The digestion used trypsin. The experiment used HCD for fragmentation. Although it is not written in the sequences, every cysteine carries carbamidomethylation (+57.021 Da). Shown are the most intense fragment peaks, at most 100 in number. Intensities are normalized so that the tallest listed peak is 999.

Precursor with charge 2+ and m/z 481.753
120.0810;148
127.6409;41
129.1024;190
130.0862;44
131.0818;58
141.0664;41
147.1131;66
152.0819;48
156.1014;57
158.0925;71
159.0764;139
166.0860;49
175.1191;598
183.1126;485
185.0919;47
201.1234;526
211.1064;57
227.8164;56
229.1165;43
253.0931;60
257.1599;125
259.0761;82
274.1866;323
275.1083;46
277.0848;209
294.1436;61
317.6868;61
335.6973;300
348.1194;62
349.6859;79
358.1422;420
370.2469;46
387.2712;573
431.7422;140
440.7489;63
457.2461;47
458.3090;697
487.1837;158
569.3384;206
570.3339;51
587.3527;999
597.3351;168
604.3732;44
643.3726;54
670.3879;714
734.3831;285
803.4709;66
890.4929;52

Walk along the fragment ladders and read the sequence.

At charge 2+, a precursor m/z of 481.753 gives a neutral mass of 961.491 Da.

y ladder (C-terminus first), start = water + proton (19.018):
y1 175.1191: +156.1013 = R
y2 274.1866: +99.0675 = V
y3 387.2712: +113.0846 = L/I
y4 458.3090: +71.0378 = A
y5 587.3527: +129.0437 = E
y6 734.3831: +147.0304 = M(+15.99)
MH+ - last y ion: 228.12 = a gap that could be D + L/I, or E + V

Sequence with mass gaps: (228.12 Da)M[+15.9949]EALVR. L stands for leucine or isoleucine, which have the same mass.

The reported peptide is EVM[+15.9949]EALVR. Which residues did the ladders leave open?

228.12 Da is EV, whose residues add up to 228.111.
Peptide mass: 961.490 Da (calculated).

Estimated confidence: 99%
Assignments: 158.0925 (y1-NH3); 175.1191 (y1); 201.1234 (a2); 211.1064 (b2-H2O); 229.1165 (b2); 257.1599 (y2-NH3); 259.0761 (M[+15.9949]E-H2O internal); 274.1866 (y2); 277.0848 (M[+15.9949]E internal); 348.1194 (M[+15.9949]EA internal); 358.1422 (b3-H2O); 370.2469 (y3-NH3); 387.2712 (y3); 458.3090 (y4); 487.1837 (b4-H2O); 569.3384 (y5-H2O); 587.3527 (y5); 670.3879 (y6-CH4SO); 734.3831 (y6)